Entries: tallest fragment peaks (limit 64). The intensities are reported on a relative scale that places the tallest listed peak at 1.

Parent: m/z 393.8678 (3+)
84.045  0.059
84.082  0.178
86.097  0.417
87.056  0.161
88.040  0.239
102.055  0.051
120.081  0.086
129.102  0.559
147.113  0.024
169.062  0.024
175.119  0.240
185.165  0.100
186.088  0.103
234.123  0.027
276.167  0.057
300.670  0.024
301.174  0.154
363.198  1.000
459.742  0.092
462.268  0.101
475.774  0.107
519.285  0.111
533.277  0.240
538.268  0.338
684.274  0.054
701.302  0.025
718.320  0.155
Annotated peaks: 84.05 -> E-H2O immonium | 87.06 -> a1 | 102.06 -> E immonium | 120.08 -> F immonium | 175.12 -> y1 | 234.12 -> a2 | 276.17 -> y2 | 363.20 -> y3 | 459.74 -> y8^2+ | 462.27 -> y4 | 519.29 -> y5 | 533.28 -> y9^2+ | 701.30 -> b6-NH3 | 718.32 -> b6
Best hit: NFRNEGVSTR [0.99]
Elemental formula: C48H78N18O17
Calculated monoisotopic mass: 1178.5792 Da
Error: +2.0 ppm
Share of listed intensity explained: 51%
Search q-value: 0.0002
From protein: Lysine--tRNA ligase (lysS, Q88MS3)
Location: 256-265
Organism: Pseudomonas putida
Precursor neutral mass: 1178.582 Da
Order not fixed by the main ion series: R3-E5

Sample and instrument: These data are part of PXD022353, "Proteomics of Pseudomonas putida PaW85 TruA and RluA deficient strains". Sampled organism(s): Pseudomonas putida KT2440. Sample details: strain: PaW85 (KT2440 isogenic); material: whole cells; genotype: wild type; medium: M9 glucose + casamino acids; time: mid-log phase. Enzymatic digestion was performed using trypsin. The instrument was LTQ Orbitrap XL.